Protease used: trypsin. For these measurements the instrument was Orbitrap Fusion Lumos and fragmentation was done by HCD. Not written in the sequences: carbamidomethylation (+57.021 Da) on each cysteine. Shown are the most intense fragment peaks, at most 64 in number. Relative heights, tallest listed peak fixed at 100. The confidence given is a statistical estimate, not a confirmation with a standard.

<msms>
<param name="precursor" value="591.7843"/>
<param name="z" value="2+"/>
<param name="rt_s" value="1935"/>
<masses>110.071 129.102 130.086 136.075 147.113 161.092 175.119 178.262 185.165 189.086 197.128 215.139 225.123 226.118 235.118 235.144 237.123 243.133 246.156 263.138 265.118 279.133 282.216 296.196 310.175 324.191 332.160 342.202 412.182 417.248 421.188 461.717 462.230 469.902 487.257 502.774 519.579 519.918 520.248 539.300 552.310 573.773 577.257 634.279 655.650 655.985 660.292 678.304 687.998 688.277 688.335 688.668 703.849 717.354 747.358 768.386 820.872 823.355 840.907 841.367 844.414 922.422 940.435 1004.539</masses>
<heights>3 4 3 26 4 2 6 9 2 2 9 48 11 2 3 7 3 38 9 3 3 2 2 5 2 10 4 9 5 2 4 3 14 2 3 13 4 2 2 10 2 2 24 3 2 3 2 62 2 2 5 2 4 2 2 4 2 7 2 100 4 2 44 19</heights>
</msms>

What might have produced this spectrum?
ELVYTDSEAR
Match confidence: secure, 99%

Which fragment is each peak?
175.119	y(1)
246.156	y(2)
462.230	y(4)
577.257	y(5)
678.304	y(6)
841.367	y(7)
421.188	y(7)²⁺
940.435	y(8)
243.133	b(2)
342.202	b(3)
660.292	y(6)-H2O
823.355	y(7)-H2O
412.182	y(7)-H2O²⁺
922.422	y(8)-H2O
461.717	y(8)-H2O²⁺
225.123	b(2)-H2O
324.191	b(3)-H2O
487.257	b(4)-H2O
215.139	a(2)
235.144	int VY-CO
237.123	int YT-CO
263.138	int VY
265.118	int YT
136.075	Imm-Y

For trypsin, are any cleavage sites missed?
No missed sites.